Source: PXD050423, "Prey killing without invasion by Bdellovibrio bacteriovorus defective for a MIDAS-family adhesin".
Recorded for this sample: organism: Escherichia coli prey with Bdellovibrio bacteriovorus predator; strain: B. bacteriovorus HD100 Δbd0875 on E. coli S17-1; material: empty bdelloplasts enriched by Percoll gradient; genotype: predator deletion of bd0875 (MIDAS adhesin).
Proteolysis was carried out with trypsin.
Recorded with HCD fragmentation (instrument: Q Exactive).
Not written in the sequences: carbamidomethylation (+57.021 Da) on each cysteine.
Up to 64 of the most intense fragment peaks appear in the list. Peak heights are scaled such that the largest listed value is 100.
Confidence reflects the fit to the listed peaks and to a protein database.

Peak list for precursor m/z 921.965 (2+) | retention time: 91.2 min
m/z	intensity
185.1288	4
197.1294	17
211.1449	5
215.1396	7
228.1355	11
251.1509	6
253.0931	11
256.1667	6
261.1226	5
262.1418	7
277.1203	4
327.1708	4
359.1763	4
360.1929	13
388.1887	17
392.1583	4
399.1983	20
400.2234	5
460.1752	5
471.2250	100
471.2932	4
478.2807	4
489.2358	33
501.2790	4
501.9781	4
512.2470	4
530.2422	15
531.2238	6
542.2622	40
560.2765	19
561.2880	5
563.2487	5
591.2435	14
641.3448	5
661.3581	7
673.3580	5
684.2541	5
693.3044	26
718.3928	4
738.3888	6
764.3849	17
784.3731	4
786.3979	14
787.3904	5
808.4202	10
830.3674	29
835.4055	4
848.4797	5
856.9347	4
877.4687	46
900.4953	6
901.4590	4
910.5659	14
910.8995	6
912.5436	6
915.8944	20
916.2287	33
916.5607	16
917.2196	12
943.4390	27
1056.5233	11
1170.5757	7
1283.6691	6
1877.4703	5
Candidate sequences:
#1 (-17.03)-QYITALNIIHYMHDK (0.99)
Formula: C85H127N21O23S
Monoisotopic mass: 1841.9134 Da
Share of listed intensity explained: 58%
Bonds covered: 11 of 14
Observed mass: 1841.915 Da
Assigned peaks: y2 262.1418 | y3 399.1983 | y4 530.2422 | y5 693.3044 | y6 830.3674 | y7 943.4390 | y8 1056.5233 | y9 1170.5757 | y10 1283.6691 | b3 388.1887 | b4 489.2358 | b5 560.2765 | b6 673.3580 | b7 787.3904 | b8 900.4953 | b4-H2O 471.2250 | b5-H2O 542.2622 | a3 360.1929 | internal AL 185.1288 | internal IT-H2O 197.1294 | internal IT 215.1396 | internal LN 228.1355 | internal IH 251.1509 | internal HD 253.0931 | internal TALN 400.2234 | internal NIIH 478.2807